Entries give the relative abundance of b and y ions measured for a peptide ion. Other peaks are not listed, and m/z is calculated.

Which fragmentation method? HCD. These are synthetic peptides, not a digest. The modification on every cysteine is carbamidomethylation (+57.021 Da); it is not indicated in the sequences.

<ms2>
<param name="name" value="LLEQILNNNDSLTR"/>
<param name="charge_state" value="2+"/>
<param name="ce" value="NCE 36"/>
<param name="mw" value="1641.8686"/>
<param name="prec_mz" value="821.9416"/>
<mass>175.119 227.175 276.167 356.218 389.251 476.283 484.277 591.310 597.361 705.353 819.396 933.438 1046.522 1159.607 1287.665 1416.708 1529.792</mass>
<RelativeIntensity>22 55 11 17 7 60 21 8 5 13 27 68 100 39 15 13 1</RelativeIntensity>
<assignment>"y(1)+" "b(2)+" "y(2)+" "b(3)+" "y(3)+" "y(4)+" "b(4)+" "y(5)+" "b(5)+" "y(6)+" "y(7)+" "y(8)+" "y(9)+" "y(10)+" "y(11)+" "y(12)+" "y(13)+"</assignment>
</ms2>

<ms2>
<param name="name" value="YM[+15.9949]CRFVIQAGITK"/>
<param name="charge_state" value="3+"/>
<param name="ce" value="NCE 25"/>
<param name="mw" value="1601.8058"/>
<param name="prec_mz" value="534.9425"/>
<mass>147.113 248.160 309.184 311.106 314.123 365.727 387.657 418.266 437.191 489.303 493.733 557.762 566.846 593.281 617.362 621.792 646.861 720.379 730.446 774.306 873.375 986.459</mass>
<RelativeIntensity>13 13 4 11 5 10 20 19 58 47 15 12 4 5 64 11 100 56 55 14 46 16</RelativeIntensity>
<assignment>"y(1)+" "y(2)+" "y(6)++" "b(2)+" "b(4)++" "y(7)++" "b(5)++" "y(4)+" "b(6)++" "y(5)+" "b(7)++" "b(8)++" "y(10)++" "b(9)++" "y(6)+" "b(10)++" "y(11)++" "y(12)++" "y(7)+" "b(5)+" "b(6)+" "b(7)+"</assignment>
</ms2>

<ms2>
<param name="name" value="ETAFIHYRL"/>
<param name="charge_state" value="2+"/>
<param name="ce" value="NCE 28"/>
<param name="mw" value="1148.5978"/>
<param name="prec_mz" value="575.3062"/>
<mass>231.098 288.203 294.666 302.135 351.208 424.742 449.203 451.266 460.261 509.759 510.785 562.287 588.325 699.346 701.409 848.478 919.515 1020.562</mass>
<RelativeIntensity>10 8 13 17 9 16 13 35 31 31 20 4 100 5 61 41 42 3</RelativeIntensity>
<assignment>"b(2)+" "y(2)+" "y(4)++" "b(3)+" "y(5)++" "y(6)++" "b(4)+" "y(3)+" "y(7)++" "b(8)++" "y(8)++" "b(5)+" "y(4)+" "b(6)+" "y(5)+" "y(6)+" "y(7)+" "y(8)+"</assignment>
</ms2>

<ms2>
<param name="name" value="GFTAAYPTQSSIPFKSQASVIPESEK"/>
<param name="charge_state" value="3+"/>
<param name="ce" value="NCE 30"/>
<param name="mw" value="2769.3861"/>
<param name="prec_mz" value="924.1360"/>
<mass>147.113 205.097 306.145 363.187 377.182 448.219 492.230 544.285 589.283 611.282 651.849 702.367 773.909 801.435 809.383 873.967 888.467 906.452 917.483 981.513 1032.036 1080.563 1087.563 1162.094 1174.595 1197.613 1233.132 1546.811 1746.927</mass>
<RelativeIntensity>2 10 19 13 9 18 3 1 100 10 1 15 19 3 1 1 10 1 4 4 4 58 3 19 9 9 3 22 1</RelativeIntensity>
<assignment>"y(1)+" "b(2)+" "b(3)+" "y(3)+" "b(4)+" "b(5)+" "y(4)+" "y(10)++" "y(5)+" "b(6)+" "y(12)++" "y(6)+" "y(14)++" "y(7)+" "b(8)+" "y(16)++" "y(8)+" "b(17)++" "y(17)++" "y(18)++" "y(19)++" "y(20)++" "y(10)+" "y(21)++" "y(11)+" "y(22)++" "y(23)++" "y(14)+" "y(16)+"</assignment>
</ms2>

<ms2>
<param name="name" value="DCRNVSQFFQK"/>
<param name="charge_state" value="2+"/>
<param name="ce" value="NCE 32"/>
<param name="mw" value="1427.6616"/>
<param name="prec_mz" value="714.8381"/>
<mass>147.113 275.171 276.065 323.142 366.658 422.240 430.688 432.166 504.222 546.209 569.308 577.309 577.756 645.277 657.325 697.367 732.309 784.399 860.368 883.467 997.510 1007.436 1154.505 1282.563</mass>
<RelativeIntensity>21 21 2 1 3 23 10 5 17 5 12 1 4 15 100 5 13 11 48 1 4 53 45 22</RelativeIntensity>
<assignment>"y(1)+" "y(2)+" "b(2)+" "b(5)++" "b(6)++" "y(3)+" "b(7)++" "b(3)+" "b(8)++" "b(4)+" "y(4)+" "y(9)++" "b(9)++" "b(5)+" "y(10)++" "y(5)+" "b(6)+" "y(6)+" "b(7)+" "y(7)+" "y(8)+" "b(8)+" "b(9)+" "b(10)+"</assignment>
</ms2>

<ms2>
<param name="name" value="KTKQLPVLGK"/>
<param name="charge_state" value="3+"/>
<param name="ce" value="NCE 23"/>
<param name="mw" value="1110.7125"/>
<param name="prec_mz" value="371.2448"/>
<mass>147.113 159.113 204.134 230.150 243.655 257.173 300.197 313.715 317.218 348.724 358.245 377.745 398.258 416.287 441.792 454.800 483.311 486.303 492.316 513.340 599.388 626.424 754.482 795.509</mass>
<RelativeIntensity>5 1 11 5 1 55 23 3 31 6 4 1 6 19 2 1 2 7 17 100 13 5 4 1</RelativeIntensity>
<assignment>"y(1)+" "y(3)++" "y(2)+" "b(2)+" "b(4)++" "y(5)++" "b(5)++" "y(6)++" "y(3)+" "b(6)++" "b(3)+" "y(7)++" "b(7)++" "y(4)+" "y(8)++" "b(8)++" "b(9)++" "b(4)+" "y(9)++" "y(5)+" "b(5)+" "y(6)+" "y(7)+" "b(7)+"</assignment>
</ms2>

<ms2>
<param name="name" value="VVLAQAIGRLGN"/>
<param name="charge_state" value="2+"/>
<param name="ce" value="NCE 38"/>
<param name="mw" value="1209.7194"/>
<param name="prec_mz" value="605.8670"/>
<mass>133.061 190.082 199.144 303.166 312.228 315.190 350.709 383.265 414.738 450.257 454.787 459.267 511.324 511.329 516.289 582.361 629.373 695.445 700.410 828.469 899.506 908.568 1012.590 1021.652 1078.673 1111.658</mass>
<RelativeIntensity>6 4 100 4 32 2 1 8 1 1 1 4 2 2 35 3 28 1 39 24 30 3 21 1 1 1</RelativeIntensity>
<assignment>"y(1)+" "y(2)+" "b(2)+" "y(3)+" "b(3)+" "y(6)++" "y(7)++" "b(4)+" "y(8)++" "y(9)++" "b(9)++" "y(4)+" "b(5)+" "b(10)++" "y(5)+" "b(6)+" "y(6)+" "b(7)+" "y(7)+" "y(8)+" "y(9)+" "b(9)+" "y(10)+" "b(10)+" "b(11)+" "y(11)+"</assignment>
</ms2>